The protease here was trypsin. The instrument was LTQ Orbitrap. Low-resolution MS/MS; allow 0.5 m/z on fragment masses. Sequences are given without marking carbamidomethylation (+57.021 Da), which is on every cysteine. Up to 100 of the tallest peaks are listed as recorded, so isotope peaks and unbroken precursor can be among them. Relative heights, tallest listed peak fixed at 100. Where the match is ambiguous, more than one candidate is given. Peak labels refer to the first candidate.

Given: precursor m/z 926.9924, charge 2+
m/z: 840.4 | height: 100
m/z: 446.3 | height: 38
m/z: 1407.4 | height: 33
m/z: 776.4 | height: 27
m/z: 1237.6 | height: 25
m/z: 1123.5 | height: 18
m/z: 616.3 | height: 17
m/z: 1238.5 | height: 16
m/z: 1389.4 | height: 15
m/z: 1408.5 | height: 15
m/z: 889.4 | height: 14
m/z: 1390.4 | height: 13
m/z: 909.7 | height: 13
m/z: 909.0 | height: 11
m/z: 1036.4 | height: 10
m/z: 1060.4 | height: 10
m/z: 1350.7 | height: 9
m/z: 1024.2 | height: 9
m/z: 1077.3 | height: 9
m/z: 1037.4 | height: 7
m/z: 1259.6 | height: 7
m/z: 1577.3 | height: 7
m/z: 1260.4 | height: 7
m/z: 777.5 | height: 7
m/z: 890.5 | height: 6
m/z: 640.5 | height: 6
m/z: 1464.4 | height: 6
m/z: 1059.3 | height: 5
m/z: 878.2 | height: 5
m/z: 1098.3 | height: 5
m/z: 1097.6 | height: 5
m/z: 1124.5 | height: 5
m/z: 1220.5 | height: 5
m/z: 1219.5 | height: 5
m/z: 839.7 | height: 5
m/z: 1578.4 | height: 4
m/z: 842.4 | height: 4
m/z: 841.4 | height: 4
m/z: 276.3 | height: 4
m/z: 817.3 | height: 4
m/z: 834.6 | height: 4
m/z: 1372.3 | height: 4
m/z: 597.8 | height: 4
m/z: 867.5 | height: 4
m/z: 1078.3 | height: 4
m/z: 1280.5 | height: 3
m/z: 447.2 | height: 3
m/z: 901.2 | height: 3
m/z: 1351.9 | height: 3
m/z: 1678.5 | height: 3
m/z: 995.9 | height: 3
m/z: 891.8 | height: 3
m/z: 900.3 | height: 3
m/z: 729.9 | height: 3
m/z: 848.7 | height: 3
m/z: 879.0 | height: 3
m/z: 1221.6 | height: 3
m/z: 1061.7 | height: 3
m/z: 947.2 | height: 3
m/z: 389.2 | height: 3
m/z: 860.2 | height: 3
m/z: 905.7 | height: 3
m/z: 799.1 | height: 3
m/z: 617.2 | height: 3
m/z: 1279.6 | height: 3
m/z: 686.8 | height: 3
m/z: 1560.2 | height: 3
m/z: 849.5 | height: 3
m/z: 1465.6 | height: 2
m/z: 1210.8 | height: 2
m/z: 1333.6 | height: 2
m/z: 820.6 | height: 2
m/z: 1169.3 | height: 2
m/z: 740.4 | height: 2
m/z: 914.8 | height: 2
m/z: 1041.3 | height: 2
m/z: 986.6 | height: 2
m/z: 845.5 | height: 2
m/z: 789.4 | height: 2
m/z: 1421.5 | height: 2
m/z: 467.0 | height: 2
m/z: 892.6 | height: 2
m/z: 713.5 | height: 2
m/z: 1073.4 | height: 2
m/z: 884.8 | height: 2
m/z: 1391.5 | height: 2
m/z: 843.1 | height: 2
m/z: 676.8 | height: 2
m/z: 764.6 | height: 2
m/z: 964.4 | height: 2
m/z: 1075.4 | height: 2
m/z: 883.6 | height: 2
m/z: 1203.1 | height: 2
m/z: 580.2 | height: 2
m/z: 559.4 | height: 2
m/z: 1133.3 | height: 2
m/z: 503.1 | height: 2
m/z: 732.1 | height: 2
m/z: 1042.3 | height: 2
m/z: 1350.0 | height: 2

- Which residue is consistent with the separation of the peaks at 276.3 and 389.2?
  gap=112.9; residue=leucine or isoleucine (L/I); residue mass=113.1

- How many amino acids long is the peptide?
  Its length is 18 residues.

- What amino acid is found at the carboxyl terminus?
  Residue: arginine (R).

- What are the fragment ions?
  276.3 y_2 +TR, 389.2 y_3 +I, 446.3 y_4 +G, 559.4 y_5 +I, 776.4 y_7 +CG, 889.4 y_8 +I, 1036.4 y_9 +F, 1123.5 y_10 +S, 1350.7 y_12 +IN, 817.3 b_9, 964.4 b_10 +F, 1077.3 b_11 +I, 1407.4 b_14 +CGI, 1333.6 y_12-NH3, 840.4 y_16-H2O²⁺, 1059.3 b_11-H2O, 1060.4 b_11-NH3, 616.3 y_6 or b_7, 1237.6 y_11 or b_12, 447.2 y_4+i, 777.5 y_7+i, 890.5 y_8+i, 1037.4 y_9+i, 1078.3 b_11+i, 1124.5 y_10+i, 1408.5 b_14+i

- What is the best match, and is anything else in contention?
  - GVSSTAINSFICGIGITR (confident)

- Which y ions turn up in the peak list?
  y2, y3, y4, y5, y7, y8, y9, y10 and y12.

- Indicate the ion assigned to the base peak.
  The peak at m/z 840.4 belongs to y_16-H2O²⁺, i.e. the last 16 residues (SSTAINSFICGIGITR), charge 2+ after loss of water.

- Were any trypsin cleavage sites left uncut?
  There are none.

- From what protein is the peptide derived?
  glutamine--tRNA ligase (P0510F03.13-1, A0A0P0UZJ3), residues 539 to 556.